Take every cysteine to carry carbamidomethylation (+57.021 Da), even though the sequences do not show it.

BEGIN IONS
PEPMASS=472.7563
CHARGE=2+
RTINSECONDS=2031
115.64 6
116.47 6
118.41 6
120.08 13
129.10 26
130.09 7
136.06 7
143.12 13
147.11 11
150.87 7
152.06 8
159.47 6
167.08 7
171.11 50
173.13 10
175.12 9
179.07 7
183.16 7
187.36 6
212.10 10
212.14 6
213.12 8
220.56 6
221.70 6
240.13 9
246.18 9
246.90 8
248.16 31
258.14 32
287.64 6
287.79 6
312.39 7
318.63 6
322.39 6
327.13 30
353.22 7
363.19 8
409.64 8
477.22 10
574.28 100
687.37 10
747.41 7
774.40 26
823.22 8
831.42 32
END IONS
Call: LGSLPNDTK
Est. probability: 0.99
Alternatives: -
Precursor error: +0.6 ppm; Share of listed intensity explained: 68%; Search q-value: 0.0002; Observed mass: 943.498 Da; Order not shown by the fragments: none
Explained peaks: 147.11 (y1), 248.16 (y2), 363.19 (y3), 477.22 (y4), 574.28 (y5), 287.64 (y5++), 687.37 (y6), 774.40 (y7), 831.42 (y8), 171.11 (b2), 258.14 (b3), 129.10 (y1-H2O), 130.09 (y1-NH3), 240.13 (b3-H2O), 353.22 (b4-H2O), 143.12 (a2), 212.10 (internal PN), 327.13 (internal PND)

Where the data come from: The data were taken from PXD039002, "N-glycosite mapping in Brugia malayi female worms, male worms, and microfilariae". This sample is of Brugia malayi origin. Recorded for this sample: material: whole worms; time: adult female; treatment: PNGase F deglycosylation in 18O water; extract: total tryptic peptides (no enrichment). The digest was prepared with trypsin. Fragmentation by HCD; spectra measured on Q Exactive.